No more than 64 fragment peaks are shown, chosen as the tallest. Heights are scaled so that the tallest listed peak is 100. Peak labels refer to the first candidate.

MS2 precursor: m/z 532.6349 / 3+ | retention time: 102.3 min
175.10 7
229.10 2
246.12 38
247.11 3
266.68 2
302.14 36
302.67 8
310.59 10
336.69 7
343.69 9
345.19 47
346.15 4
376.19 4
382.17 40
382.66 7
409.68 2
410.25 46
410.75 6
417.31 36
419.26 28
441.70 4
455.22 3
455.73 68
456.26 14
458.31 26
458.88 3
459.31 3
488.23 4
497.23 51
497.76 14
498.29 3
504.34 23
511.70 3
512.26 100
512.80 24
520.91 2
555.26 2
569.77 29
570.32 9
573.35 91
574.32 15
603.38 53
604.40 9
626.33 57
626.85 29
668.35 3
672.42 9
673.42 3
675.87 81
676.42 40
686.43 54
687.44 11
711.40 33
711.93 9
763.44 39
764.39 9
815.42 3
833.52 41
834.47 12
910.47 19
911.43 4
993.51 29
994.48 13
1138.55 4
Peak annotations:
175.10: y1
229.10: y2-NH3
246.12: y2
266.68: b2++
343.69: y6++
345.19: y3
417.31: y7++
419.26: b1
455.73: b5++
458.31: y4
488.23: y8-H2O++
497.23: y8++
504.34: a2
512.26: b6++
569.77: b7++
573.35: y5
574.32: y5 isotope
603.38: b3
604.40: b3 isotope
626.33: b8++
675.87: b9++
686.43: y6
687.44: y6 isotope
711.40: b10++
763.44: b4
764.39: b4 isotope
833.52: y7
834.47: y7 isotope
910.47: b5
911.43: b5 isotope
993.51: y8
994.48: y8 isotope
1138.55: b7
Peptide call: [+304.2071]-NLAC[+57.0215]FLDLVAR (prob. 99%)
Modified residues: a TMTpro tag on the N-terminus and carbamidomethylation on C4; Calculated mass: 1594.8826 Da; Intensity explained: 75%; Bond coverage: 10 of 10; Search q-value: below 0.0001; Organism: Streptomyces formicae; Order not fixed by the main ion series: none

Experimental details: Sample species: Streptomyces formicae. The sample: material: whole-cell biomass; medium: SFM agar; time: 5 days growth. Proteolysis was carried out with trypsin. Peptides were fragmented with CID and the spectra were recorded on Orbitrap Eclipse. Fragment masses are of low resolution, good to about 0.5 m/z.